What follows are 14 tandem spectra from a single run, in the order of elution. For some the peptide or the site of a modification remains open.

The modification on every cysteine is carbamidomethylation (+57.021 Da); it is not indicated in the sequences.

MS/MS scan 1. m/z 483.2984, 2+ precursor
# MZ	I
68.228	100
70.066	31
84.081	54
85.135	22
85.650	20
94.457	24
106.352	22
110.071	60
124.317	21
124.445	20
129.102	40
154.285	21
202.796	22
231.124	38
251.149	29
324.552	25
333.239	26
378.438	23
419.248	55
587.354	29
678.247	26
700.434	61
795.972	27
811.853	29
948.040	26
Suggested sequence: KHLAEIVR
P(correct): 90%
Elemental formula: C43H76N14O11; Calculated mass: 964.5818 Da
Matched peaks: immonium K-17 (84.081), immonium H (110.071), y7(2+) (419.248), y5 (587.354), y6 (700.434)

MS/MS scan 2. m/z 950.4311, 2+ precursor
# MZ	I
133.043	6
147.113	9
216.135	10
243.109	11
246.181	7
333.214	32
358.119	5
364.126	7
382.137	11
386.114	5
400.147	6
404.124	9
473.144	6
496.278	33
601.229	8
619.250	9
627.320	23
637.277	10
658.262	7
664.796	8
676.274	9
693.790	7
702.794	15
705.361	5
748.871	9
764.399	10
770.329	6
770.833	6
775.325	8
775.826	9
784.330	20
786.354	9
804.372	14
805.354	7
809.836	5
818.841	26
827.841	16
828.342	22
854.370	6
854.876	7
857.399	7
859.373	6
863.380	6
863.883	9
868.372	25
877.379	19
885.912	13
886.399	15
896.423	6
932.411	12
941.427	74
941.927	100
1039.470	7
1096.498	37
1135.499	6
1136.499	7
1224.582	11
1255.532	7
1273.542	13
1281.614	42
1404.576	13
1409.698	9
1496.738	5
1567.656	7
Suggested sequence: EGGCSKGKGGSMHMYSVK
P(correct): 99%
Elemental formula: C77H126N24O26S3; Calculated mass: 1898.8437 Da
Matched peaks: immonium C(cam) (133.043), y1 (147.113), internal SK (216.135), y2 (246.181), y3 (333.214), b4-18 (386.114), internal MHM (400.147), b4 (404.124), b5-18 (473.144), y4 (496.278), b6 (619.250), y5 (627.320), b13(2+) (637.277), b7-18 (658.262), b7 (676.274), b14-18(2+) (693.790), b14(2+) (702.794), y13(2+) (705.361), y14(2+) (748.871), b15-18(2+) (775.325), b15-17(2+) (775.826), b15(2+) (784.330), b8-18 (786.354), b8 (804.372), b16-18(2+) (818.841), b16(2+) (827.841), b16(2+) 13C (828.342), y16(2+) (857.399), b17-18(2+) (868.372), b17(2+) (877.379), y17(2+) (885.912), precursor-18(2+) (941.427), precursor-17(2+) (941.927), y9 (1039.470), y10 (1096.498), b12 (1136.499), y11 (1224.582), b13-18 (1255.532), b13 (1273.542), y12 (1281.614), b14 (1404.576), y13 (1409.698), y14 (1496.738), b15 (1567.656)

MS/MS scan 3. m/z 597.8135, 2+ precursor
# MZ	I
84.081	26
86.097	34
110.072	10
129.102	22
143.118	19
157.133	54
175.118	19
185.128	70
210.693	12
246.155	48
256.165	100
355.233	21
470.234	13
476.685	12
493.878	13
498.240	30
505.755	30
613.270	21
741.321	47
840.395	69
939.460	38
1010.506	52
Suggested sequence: ALAVVQDHDAR
P(correct): 99%
Elemental formula: C50H83N17O17; Calculated mass: 1193.6153 Da
Matched peaks: immonium L/I (86.097), immonium H (110.072), a2 (157.133), y1 (175.118), b2 (185.128), y2 (246.155), b3 (256.165), b4 (355.233), y8(2+) (470.234), y4 (498.240), y9(2+) (505.755), y5 (613.270), y6 (741.321), y7 (840.395), y8 (939.460), y9 (1010.506)

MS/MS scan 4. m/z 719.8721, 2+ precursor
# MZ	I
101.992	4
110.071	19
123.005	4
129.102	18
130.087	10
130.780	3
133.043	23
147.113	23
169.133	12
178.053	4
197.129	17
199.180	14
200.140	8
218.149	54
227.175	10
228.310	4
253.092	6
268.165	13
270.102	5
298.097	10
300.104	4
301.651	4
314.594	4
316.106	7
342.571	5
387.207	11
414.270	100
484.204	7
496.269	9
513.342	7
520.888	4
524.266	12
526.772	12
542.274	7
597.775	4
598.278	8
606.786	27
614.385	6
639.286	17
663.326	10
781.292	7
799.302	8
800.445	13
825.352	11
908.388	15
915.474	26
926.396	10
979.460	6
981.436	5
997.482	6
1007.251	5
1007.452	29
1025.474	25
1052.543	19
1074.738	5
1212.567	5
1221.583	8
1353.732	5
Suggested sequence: KCSFGSSATVGLPK
P(correct): 90%
Elemental formula: C62H103N17O20S; Calculated mass: 1437.7286 Da
Matched peaks: y1-18 (129.102), y1-17 (130.087), immonium C(cam) (133.043), y1 (147.113), internal GLP (268.165), y4 (414.270), y5 (513.342), y6 (614.385), b8 (825.352), b9-18 (908.388), b9 (926.396), a10 (997.482), b10-18 (1007.452), b10 (1025.474)

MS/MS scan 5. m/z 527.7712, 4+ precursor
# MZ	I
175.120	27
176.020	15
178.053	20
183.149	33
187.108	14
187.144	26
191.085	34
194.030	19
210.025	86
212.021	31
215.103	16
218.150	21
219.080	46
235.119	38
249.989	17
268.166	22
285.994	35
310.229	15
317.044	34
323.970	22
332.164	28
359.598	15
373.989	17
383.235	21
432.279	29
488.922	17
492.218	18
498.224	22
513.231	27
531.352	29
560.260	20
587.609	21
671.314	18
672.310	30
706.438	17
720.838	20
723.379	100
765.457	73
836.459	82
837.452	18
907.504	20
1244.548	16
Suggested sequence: VDMKGNPHDSYVPHVTIAK
P(correct): 90%
Elemental formula: C93H146N26O28S; Calculated mass: 2107.0521 Da
Matched peaks: a2 (187.108), b2 (215.103), y2 (218.150), y7(2+) (383.235), y4 (432.279), y5 (531.352), b12(2+) (672.310), b13(2+) (720.838), y13-18(2+) (723.379), y7 (765.457), b11 (1244.548)

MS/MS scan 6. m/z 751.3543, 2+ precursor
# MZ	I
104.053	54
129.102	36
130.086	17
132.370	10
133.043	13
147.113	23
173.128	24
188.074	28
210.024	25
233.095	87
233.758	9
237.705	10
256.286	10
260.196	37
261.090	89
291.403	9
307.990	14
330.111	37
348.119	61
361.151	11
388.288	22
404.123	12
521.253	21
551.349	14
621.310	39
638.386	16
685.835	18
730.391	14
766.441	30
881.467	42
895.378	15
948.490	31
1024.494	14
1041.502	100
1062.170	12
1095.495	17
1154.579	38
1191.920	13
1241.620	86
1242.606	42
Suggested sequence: MESLCDQSYKLK
P(correct): 99%
Elemental formula: C63H104N16O22S2; Calculated mass: 1500.6953 Da
Matched peaks: immonium M (104.053), y1-18 (129.102), y1-17 (130.086), immonium C(cam) (133.043), y1 (147.113), a2 (233.095), y2 (260.196), b2 (261.090), b3-18 (330.111), b3 (348.119), internal SLC (361.151), y3 (388.288), internal CDQ (404.123), y8(2+) (521.253), y4 (551.349), y10(2+) (621.310), y5 (638.386), y11(2+) (685.835), y6 (766.441), y7 (881.467), y8 (1041.502), y9 (1154.579), y10 (1241.620)

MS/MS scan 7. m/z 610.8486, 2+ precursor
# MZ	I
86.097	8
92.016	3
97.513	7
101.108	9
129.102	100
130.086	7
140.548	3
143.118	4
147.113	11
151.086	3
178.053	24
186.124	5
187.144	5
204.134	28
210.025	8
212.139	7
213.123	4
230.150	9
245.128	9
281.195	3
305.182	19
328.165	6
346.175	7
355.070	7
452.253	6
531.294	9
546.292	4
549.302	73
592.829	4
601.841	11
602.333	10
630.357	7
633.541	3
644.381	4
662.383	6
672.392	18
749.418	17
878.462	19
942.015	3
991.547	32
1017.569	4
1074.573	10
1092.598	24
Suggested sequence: KTLESLPFTGK
P(correct): 99%
Elemental formula: C56H93N13O17; Calculated mass: 1219.6812 Da
Matched peaks: immonium L/I (86.097), a1 (101.108), y1-18 (129.102), y1-17 (130.086), y1 (147.113), y2-18 (186.124), y2 (204.134), b2-18 (212.139), b2-17 (213.123), b2 (230.150), internal PF (245.128), y3 (305.182), internal PFT-18 (328.165), internal PFT (346.175), y4 (452.253), y5-18 (531.294), y5 (549.302), precursor-18(2+) (601.841), precursor-17(2+) (602.333), y6-18 (644.381), y6 (662.383), b6 (672.392), y7 (749.418), y8 (878.462), y9 (991.547), b9 (1017.569), b10 (1074.573), y10 (1092.598)

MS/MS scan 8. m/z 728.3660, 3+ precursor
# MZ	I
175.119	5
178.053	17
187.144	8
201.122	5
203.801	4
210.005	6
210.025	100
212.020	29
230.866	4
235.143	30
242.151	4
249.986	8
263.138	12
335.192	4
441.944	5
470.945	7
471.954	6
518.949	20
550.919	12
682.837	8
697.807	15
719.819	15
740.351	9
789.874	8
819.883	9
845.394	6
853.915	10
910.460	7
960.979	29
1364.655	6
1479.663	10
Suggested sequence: YVTLQVDMGEEQMRKVEK
P(correct): 90%
Elemental formula: C93H155N25O31S2; Calculated mass: 2182.0762 Da
Matched peaks: a2 (235.143), b2 (263.138), y11(2+) (682.837), y12(2+) (740.351), y13(2+) (789.874), y14-17(2+) (845.394), y14(2+) (853.915), y15(2+) (910.460), y16(2+) (960.979), y11 (1364.655)

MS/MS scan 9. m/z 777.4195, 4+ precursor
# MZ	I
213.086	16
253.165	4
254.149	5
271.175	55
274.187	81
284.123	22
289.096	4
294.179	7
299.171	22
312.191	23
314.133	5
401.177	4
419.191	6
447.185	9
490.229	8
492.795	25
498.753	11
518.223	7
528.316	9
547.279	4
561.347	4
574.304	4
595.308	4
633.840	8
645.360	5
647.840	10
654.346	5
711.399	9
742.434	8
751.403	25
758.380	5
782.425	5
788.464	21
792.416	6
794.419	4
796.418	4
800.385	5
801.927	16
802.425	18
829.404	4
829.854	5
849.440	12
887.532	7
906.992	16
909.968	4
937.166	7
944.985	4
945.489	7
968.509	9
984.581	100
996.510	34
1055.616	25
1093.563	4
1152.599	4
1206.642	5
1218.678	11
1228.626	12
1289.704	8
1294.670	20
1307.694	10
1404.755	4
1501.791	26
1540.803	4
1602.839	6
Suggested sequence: AAGVPVKHVCAGFPITPDAYAPVGTKLDVR
P(correct): 90%
Elemental formula: C141H224N38O39S; Calculated mass: 3105.6434 Da
Matched peaks: internal PD (213.086), b8(3+) (254.149), a4 (271.175), y2 (274.187), internal PDA (284.123), internal CAG (289.096), internal PIT-18 (294.179), b4 (299.171), internal PIT (312.191), internal TPD (314.133), internal PDAY (447.185), y9(2+) (492.795), internal PDAYA (518.223), y10(2+) (528.316), internal PVKHV (561.347), b12(2+) (574.304), internal PITPDA (595.308), y12(2+) (645.360), b13(2+) (647.840), b8-18 (742.434), y14(2+) (751.403), y7 (788.464), b16-18(2+) (794.419), y15(2+) (801.927), y15(2+) 13C (802.425), y8 (887.532), y17(2+) (906.992), b19(2+) (944.985), b19(2+) 13C (945.489), y9 (984.581), y10 (1055.616), y11 (1218.678), y12 (1289.704), b13 (1294.670), y13 (1404.755), y14 (1501.791), y15 (1602.839)

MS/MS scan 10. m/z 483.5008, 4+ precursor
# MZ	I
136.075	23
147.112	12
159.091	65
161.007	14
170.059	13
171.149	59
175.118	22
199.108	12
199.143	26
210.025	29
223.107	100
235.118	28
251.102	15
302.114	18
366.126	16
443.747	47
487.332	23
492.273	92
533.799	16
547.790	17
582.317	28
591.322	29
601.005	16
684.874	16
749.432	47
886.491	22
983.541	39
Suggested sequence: VVSYDWPTPHFDALKR
P(correct): 90%
Elemental formula: C91H131N23O24; Calculated mass: 1929.9737 Da
Matched peaks: immonium Y (136.075), immonium W (159.091), a2 (171.149), y1 (175.118), internal PT (199.108), b2 (199.143), internal SY-28 (223.107), internal PH (235.118), internal SY (251.102), internal DW (302.114), internal SYD (366.126), y7(2+) (443.747), y4 (487.332), y8(2+) (492.273), y9-18(2+) (533.799), y10-18(2+) (582.317), y10(2+) (591.322), y6 (749.432), y7 (886.491), y8 (983.541)

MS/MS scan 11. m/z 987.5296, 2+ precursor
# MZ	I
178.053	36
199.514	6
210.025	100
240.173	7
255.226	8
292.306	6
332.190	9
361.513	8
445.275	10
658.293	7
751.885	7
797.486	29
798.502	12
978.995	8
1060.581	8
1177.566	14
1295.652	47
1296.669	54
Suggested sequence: MPWTAAKEYVPGVVLNAK
P(correct): 60%
Other possibilities: another sequence or form (confidence 40%)
Matched peaks: y3 (332.190), y4 (445.275), b6 (658.293), y8 (797.486), precursor-17(2+) (978.995), b10 (1177.566)

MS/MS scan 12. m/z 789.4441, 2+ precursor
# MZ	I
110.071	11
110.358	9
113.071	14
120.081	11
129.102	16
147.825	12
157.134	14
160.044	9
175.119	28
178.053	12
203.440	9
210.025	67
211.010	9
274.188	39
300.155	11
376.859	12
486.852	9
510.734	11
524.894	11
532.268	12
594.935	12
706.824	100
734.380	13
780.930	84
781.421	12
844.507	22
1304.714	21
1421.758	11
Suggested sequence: RASFVLGIPFSEVR
P(correct): 90%
Elemental formula: C73H116N20O19; Calculated mass: 1576.8726 Da
Matched peaks: immonium F (120.081), y1 (175.119), y2 (274.188), y6 (734.380), precursor-17(2+) (780.930), b8 (844.507), b12 (1304.714), y13 (1421.758)

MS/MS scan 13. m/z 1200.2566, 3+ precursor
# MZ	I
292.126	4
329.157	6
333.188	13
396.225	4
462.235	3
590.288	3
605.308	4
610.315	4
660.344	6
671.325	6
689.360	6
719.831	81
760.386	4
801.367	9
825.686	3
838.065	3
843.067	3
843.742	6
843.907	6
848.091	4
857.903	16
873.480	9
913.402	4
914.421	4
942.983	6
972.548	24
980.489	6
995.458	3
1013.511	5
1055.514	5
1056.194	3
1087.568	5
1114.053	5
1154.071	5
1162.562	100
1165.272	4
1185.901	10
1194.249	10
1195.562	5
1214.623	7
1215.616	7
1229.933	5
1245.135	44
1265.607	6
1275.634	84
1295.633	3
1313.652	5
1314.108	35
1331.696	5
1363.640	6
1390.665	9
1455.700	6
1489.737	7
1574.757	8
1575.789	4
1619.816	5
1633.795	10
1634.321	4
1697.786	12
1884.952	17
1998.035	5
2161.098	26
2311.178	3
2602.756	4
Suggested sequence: AAYQPEMYRRGDYIPGLQVDGMDVLAVQEGTR
P(correct): 90%
Elemental formula: C156H244N44O50S2; Calculated mass: 3597.7344 Da
Matched peaks: internal RGD (329.157), y3 (333.188), internal PGLQ (396.225), y4 (462.235), y5 (590.288), y6 (689.360), b12(2+) (719.831), b13(2+) (801.367), b14(2+) (857.903), y8 (873.480), y18(2+) (942.983), y9 (972.548), b18(2+) (1055.514), y10 (1087.568), b20(2+) (1162.562), precursor-18(3+) (1194.249), y23(2+) (1245.135), y12 (1275.634), b23(2+) (1314.108), b24(2+) (1363.640), y13 (1390.665), b26(2+) (1455.700), y14 (1489.737), y28-17(2+) (1574.757), b29(2+) (1633.795), b14-17 (1697.786), y18 (1884.952), y19 (1998.035), y20 (2161.098)

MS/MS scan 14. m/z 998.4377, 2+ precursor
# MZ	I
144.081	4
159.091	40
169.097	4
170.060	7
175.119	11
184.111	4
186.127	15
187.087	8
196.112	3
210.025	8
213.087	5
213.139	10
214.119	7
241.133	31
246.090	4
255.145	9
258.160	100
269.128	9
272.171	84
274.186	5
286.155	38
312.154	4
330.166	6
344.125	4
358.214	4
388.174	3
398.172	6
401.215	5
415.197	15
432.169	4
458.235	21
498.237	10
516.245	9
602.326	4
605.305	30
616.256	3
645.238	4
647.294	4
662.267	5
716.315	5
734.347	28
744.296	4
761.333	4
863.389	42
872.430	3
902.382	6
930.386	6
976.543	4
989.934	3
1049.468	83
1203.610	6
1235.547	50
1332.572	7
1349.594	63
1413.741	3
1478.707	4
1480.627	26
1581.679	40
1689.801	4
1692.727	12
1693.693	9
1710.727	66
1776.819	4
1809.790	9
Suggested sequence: WVETMNWWEEFGEPR
P(correct): 99%
Elemental formula: C93H122N22O26S; Calculated mass: 1994.8621 Da
Matched peaks: immonium W (159.091), y1 (175.119), internal MN (246.090), y2-17 (255.145), a2 (258.160), y2 (272.171), b2 (286.155), internal VET-18 (312.154), internal VET (330.166), y3 (401.215), b3 (415.197), internal MNW (432.169), y4 (458.235), b4-18 (498.237), b4 (516.245), y5 (605.305), y6 (734.347), b6-17 (744.296), b6 (761.333), y7 (863.389), b7-17 (930.386), precursor-17(2+) (989.934), y8 (1049.468), y9 (1235.547), y10-17 (1332.572), y10 (1349.594), y11 (1480.627), y12 (1581.679), y13-17 (1693.693), y13 (1710.727), y14 (1809.790)

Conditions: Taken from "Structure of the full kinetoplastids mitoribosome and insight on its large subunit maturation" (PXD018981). The study's record names Leishmania tarentolae and Trypanosoma cruzi cruzi. Cleaved with trypsin. Acquired on Q Exactive.